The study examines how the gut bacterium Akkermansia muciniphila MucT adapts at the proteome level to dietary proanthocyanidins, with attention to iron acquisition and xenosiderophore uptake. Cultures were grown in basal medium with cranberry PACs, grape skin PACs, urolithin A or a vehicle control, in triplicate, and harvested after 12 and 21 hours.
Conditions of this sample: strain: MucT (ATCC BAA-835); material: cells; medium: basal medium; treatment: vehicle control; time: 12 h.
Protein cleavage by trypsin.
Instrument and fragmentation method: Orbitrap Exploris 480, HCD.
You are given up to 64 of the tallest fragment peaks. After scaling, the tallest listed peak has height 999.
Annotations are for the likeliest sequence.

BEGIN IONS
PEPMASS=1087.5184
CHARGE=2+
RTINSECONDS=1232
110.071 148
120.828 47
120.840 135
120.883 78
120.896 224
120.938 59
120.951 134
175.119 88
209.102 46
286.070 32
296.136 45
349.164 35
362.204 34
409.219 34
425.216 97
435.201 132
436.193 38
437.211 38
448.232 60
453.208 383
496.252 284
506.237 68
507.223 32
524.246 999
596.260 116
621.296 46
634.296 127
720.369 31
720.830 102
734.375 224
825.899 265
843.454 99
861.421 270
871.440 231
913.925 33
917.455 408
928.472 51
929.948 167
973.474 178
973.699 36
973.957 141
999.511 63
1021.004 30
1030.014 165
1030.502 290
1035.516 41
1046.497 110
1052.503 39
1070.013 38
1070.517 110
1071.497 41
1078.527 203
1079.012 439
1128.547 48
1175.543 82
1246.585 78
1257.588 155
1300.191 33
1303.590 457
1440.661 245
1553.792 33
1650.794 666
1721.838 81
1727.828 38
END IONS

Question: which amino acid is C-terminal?
R, arginine.

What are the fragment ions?
y1 +R: 175.119
y2 +C(pam): 349.164
y3 +V: 448.232
y5 +GE: 634.296
y8 +PSV: 917.455
y9 +E: 1046.497
y10 +E: 1175.543
y11 +A: 1246.585
y12 +G: 1303.590
y13 +H: 1440.661
y13²⁺: 720.830
y15 +PL: 1650.794
y15²⁺: 825.899
y16 +A: 1721.838
y16²⁺: 861.421
y17²⁺ +H: 929.948
y18²⁺ +S: 973.474
y19²⁺ +L: 1030.014
b4: 453.208
b5 +A: 524.246
b6 +P: 621.296
b7 +L: 734.375
b8 +H: 871.440
b9 +G: 928.472
b10 +A: 999.511
b11 +E: 1128.547
b12 +E: 1257.588
y19-H2O²⁺: 1021.004
b4-H2O: 435.201
b5-H2O: 506.237
a4: 425.216
a5: 496.252
a8: 843.454
parent-H2O²⁺: 1078.527
parent-NH3²⁺: 1079.012
int HA: 209.102
int SHA: 296.136
int LSHA: 409.219
Imm-H: 110.071

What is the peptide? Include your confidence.
DLSHAPLHGAEEPSVGEVC(pam)R, 90%

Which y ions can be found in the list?
y1, y2, y3, y5, y8, y9, y10, y11, y12, y13, y15, y16, y17, y18 and y19.

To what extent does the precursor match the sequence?
The deviation from the calculated m/z of 1087.5184 is 0.0 ppm.

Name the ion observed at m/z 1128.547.
Peak at m/z 1128.547, assigned b11: the first 11 residues (DLSHAPLHGAE), charge 1+.

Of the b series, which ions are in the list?
b4, b5, b6, b7, b8, b9, b10, b11 and b12.